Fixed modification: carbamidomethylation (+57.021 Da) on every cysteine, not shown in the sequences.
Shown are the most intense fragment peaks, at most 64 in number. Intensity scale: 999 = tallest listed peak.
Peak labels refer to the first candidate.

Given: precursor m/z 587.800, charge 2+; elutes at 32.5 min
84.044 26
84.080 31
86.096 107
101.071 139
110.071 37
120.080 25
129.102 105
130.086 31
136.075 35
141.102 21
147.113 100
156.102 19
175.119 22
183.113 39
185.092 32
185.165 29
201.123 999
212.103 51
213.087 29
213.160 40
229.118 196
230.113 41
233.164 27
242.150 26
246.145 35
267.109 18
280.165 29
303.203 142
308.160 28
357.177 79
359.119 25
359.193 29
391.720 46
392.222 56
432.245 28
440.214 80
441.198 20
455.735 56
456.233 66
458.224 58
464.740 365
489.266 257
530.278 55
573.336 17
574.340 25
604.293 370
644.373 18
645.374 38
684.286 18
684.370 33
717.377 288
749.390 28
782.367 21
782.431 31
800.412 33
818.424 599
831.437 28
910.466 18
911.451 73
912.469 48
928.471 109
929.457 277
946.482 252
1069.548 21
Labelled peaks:
147.113,y1+ +K
303.203,y3+ +GV
432.245,y4+ +E
489.266,y5+ +G
604.293,y6+ +D
717.377,y7+ +L
359.193,y7++
818.424,y8+ +T
946.482,y9+ +Q
229.118,b2+ +DI
357.177,b3+ +Q
458.224,b4+ +T
129.102,y1-H2O+
130.086,y1-NH3+
800.412,y8-H2O+
928.471,y9-H2O+
929.457,y9-NH3+
464.740,y9-H2O++
440.214,b4-H2O+
441.198,b4-NH3+
201.123,a2+
212.103,internal QT-H2O
230.113,internal QT
242.150,internal IQ
359.119,internal DGEG
84.044,imm E-H2O
84.080,imm K-NH3
86.096,imm L/I
101.071,imm Q
Proposed peptide: DIQTLDGEGVK (0.99)
Calculated mass: 1173.5877 Da | Explained intensity: 81% | Bonds covered: 8 of 10 | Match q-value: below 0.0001 | Observed mass: 1173.585 Da | Residues the ladder does not order: D1-I2, G9-V10

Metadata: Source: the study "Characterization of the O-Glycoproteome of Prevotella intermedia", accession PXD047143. In terms of species, the sample is from Prevotella intermedia ATCC 25611 = DSM 20706. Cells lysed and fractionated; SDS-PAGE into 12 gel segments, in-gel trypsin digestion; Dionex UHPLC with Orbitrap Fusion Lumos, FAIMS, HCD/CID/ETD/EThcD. Conditions of this sample: strain: ATCC 25611. Proteins were digested with trypsin. The measurements were made on Orbitrap Fusion Lumos.